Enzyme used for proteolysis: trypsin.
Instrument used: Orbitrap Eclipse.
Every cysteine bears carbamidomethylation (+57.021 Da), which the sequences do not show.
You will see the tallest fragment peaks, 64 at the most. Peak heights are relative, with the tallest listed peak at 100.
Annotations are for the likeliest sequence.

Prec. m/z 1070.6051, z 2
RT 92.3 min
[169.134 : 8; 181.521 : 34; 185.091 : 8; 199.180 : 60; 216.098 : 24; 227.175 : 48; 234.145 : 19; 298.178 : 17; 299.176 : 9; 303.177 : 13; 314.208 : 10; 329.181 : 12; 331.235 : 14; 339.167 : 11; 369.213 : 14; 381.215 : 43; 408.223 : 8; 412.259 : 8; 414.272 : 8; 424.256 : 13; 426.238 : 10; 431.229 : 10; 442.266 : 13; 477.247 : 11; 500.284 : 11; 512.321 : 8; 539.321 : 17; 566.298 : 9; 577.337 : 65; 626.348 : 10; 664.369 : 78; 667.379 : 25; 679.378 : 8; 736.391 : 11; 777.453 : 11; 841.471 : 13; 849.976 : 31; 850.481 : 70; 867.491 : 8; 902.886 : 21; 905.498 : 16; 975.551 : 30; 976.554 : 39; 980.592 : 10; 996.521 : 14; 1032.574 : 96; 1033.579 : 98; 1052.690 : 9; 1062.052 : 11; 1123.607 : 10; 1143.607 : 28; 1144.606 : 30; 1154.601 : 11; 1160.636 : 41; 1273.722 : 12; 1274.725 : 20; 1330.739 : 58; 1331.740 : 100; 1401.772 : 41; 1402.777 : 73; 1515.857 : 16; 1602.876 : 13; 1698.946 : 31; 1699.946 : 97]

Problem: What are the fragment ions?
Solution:
mz,ion
185.091,int. PS
199.180,a2+
216.098,int. SQ
227.175,b2+
234.145,y2+
298.178,int. PSL
314.208,b3+
329.181,int. LSQ
369.213,int. PSLA
381.215,y3+
414.272,a4+
424.256,b4-H2O+
426.238,int. LSQP
431.229,int. SPVF
442.266,b4+
539.321,b5+
577.337,y5+
626.348,b6+
664.369,y6+
777.453,y7+
841.471,y17-NH3++
849.976,y17++
867.491,b9+
905.498,y18-NH3++
975.551,y9+
1032.574,y10+
1033.579,y10+ 13C
1143.607,y11-NH3+
1144.606,y11-NH3+ 13C
1160.636,y11+
1273.722,y12+
1330.739,y13+
1401.772,y14+
1698.946,y17+

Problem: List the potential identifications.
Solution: ILSQPSLAGLQGPTISPVFSK
Chance of being right: 99%

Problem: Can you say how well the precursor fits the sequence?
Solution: The mass error is +0.8 ppm, as the calculated m/z is 1070.6043.

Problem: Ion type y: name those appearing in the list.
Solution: y2, y3, y5, y6, y7, y9, y10, y11, y12, y13, y14 and y17.

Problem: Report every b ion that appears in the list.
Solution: b2, b3, b4, b5, b6 and b9.

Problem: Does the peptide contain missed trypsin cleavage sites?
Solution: No, none.